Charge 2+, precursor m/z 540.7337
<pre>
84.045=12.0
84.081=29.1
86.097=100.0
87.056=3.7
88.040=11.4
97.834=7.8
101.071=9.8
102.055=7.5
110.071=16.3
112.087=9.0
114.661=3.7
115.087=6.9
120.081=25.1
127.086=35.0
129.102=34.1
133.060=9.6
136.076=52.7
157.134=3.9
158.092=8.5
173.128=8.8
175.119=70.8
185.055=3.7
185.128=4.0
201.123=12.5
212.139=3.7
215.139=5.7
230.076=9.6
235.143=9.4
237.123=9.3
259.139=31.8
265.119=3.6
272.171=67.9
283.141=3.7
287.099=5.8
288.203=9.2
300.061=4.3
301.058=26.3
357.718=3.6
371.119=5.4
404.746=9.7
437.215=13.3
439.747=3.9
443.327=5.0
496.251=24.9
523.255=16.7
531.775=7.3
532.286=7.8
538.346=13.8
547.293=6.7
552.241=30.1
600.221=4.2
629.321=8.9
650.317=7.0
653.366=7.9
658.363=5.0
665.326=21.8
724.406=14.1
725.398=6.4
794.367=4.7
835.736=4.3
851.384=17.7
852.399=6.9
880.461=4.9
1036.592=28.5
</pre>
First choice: DNGEIDFDR (firm)
Modifications: none
Theoretical neutral mass: 1079.4520 Da
Explained intensity: 36%
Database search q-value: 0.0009
Measured neutral mass: 1079.453 Da
Interpreted peaks: immonium E-H2O 84.05; immonium L/I 86.10; immonium N 87.06; a1 88.04; immonium E 102.06; immonium R-NH3 112.09; immonium F 120.08; y1-NH3 158.09; y1 175.12; b2 230.08; b3 287.10; y3 437.22; y4 552.24; y5 665.33; y6 794.37; y7 851.38

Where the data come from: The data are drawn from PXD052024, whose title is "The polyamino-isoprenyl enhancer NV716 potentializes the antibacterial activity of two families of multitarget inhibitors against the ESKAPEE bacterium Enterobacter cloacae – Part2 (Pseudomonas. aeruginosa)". The sample material stems from Pseudomonas aeruginosa BWHPSA046. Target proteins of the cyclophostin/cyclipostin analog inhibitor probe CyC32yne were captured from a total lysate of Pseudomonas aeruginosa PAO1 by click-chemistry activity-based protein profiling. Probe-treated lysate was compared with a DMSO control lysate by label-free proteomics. Cleaved with trypsin. The experiment used Q Exactive Plus as its mass spectrometer. Fragment m/z values are singly charged equivalents where a charge could be assigned, and as recorded otherwise.